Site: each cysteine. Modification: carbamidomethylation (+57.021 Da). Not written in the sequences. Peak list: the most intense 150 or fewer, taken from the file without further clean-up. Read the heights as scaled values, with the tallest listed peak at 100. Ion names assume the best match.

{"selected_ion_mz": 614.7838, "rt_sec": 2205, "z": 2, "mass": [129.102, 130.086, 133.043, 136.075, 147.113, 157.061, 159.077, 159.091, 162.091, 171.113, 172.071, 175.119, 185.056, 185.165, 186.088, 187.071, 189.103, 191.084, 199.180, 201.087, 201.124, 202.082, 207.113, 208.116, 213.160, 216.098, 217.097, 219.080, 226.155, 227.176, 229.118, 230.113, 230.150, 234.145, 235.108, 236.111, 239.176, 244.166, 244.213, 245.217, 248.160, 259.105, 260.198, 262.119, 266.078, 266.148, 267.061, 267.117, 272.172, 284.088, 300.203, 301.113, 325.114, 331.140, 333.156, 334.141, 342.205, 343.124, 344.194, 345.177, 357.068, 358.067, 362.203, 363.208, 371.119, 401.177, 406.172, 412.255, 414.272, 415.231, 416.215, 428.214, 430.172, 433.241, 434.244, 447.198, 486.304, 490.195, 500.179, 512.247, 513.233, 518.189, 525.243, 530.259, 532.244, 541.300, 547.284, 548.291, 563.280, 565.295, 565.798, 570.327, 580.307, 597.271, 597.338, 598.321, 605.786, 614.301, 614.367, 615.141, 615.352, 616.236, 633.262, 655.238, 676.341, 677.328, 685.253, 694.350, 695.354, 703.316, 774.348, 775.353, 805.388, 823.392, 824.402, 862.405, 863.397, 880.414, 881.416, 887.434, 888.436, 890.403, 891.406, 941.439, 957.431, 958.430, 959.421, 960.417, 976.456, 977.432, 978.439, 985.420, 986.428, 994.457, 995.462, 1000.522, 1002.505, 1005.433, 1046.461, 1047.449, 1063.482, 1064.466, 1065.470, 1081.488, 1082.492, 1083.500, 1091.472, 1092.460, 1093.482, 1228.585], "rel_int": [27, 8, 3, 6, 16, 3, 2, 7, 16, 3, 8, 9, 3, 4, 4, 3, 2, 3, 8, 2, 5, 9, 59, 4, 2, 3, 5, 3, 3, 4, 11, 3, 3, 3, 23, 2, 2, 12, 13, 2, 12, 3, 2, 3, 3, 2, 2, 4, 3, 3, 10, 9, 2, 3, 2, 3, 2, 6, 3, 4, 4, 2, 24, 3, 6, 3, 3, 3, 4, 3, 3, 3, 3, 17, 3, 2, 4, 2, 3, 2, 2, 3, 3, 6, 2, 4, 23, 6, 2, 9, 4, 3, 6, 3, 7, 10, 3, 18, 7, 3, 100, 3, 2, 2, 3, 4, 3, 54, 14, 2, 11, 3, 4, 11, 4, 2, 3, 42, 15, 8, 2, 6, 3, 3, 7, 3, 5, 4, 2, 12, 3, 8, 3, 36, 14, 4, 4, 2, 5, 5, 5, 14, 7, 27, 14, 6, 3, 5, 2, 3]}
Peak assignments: {"147.11": "y1", "248.16": "y2", "362.20": "y3", "433.24": "y4", "547.28": "y5", "694.35": "y6", "823.39": "y7", "880.41": "y8", "994.46": "y9", "1081.49": "y10", "235.11": "b2", "406.17": "b4", "129.10": "y1-H2O", "130.09": "y1-NH3", "230.15": "y2-H2O", "344.19": "y3-H2O", "345.18": "y3-NH3", "415.23": "y4-H2O", "416.22": "y4-NH3", "530.26": "y5-NH3", "676.34": "y6-H2O", "677.33": "y6-NH3", "805.39": "y7-H2O", "862.41": "y8-H2O", "976.46": "y9-H2O", "977.43": "y9-NH3", "1063.48": "y10-H2O", "1064.47": "y10-NH3", "532.24": "y10-H2O++", "217.10": "b2-H2O", "331.14": "b3-H2O", "518.19": "b5-NH3", "207.11": "a2", "159.08": "internal GE-CO", "172.07": "internal NG", "186.09": "internal NA", "187.07": "internal GE", "202.08": "internal SN", "216.10": "internal NT", "259.11": "internal SNG", "262.12": "internal FN", "301.11": "internal NGE", "333.16": "internal FNA", "334.14": "internal GEF", "401.18": "internal NANT", "447.20": "internal FNAN", "208.12": "a2 iso1", "236.11": "b2 iso1", "363.21": "y3 iso1", "434.24": "y4 iso1", "548.29": "y5 iso1", "695.35": "y6 iso1", "824.40": "y7 iso1", "881.42": "y8 iso1", "978.44": "y9-NH3 iso1", "995.46": "y9 iso1", "1065.47": "y10-NH3 iso1", "1082.49": "y10 iso1", "1083.50": "y10 iso2"}
Top candidate: FSNGEFNANTK
Confidence: confident, 99%
Precursor mass error: +0.8 ppm | Neutral mass: 1227.553 Da
Likely co-fragmented peptide: VEIIANDQGNR (2+, m/z 614.82): y1 175.12, b2 229.12, b3 342.21, y6 703.32, y7 774.35, y8 887.43, y9 1000.52

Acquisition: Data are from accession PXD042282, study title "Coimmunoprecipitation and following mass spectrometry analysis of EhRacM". Derived from Entamoeba histolytica HM-1:IMSS. The sample: strain: HM-1:IMSS; material: trophozoites; genotype: empty vector (pEhEx-HA mock); treatment: DSP crosslinking; medium: BIS medium; extract: anti-HA co-immunoprecipitation eluate. The protein sample was treated with trypsin for digestion. The instrument in this experiment was Orbitrap Fusion Lumos.